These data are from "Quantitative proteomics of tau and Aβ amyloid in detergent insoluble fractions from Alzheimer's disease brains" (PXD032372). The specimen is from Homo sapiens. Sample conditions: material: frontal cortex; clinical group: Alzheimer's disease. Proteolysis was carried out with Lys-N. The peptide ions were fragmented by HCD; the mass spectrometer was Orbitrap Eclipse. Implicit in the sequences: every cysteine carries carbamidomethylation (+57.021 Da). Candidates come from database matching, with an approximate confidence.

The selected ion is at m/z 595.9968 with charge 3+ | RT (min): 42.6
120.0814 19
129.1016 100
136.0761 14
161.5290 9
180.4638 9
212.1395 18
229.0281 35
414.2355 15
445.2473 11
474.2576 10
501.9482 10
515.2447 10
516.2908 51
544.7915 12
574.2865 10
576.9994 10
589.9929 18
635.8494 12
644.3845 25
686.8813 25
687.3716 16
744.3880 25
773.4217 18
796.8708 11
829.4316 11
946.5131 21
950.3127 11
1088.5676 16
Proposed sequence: KGLN[+0.9840]GKVSDLEKAAAQR
Est. probability: 0.98
Modifications: deamidation on N4
Elemental formula: C75H132N24O26
Mass error: -3.3 ppm
Intensity explained: 43%
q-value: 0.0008
Residues whose order the peaks leave open: G2-L3, G5-V7, S8-L10, A14-R17
Annotation: y5 516.2908, y13 2+ 686.8813, y6 644.3845, y14 2+ 744.3880, precursor-H2O 3+ 589.9929, y7 773.4217, y10 1088.5676, b4 414.2355, b12 2+ 635.8494, y10 2+ 544.7915, y16 2+ 829.4316, y4 445.2473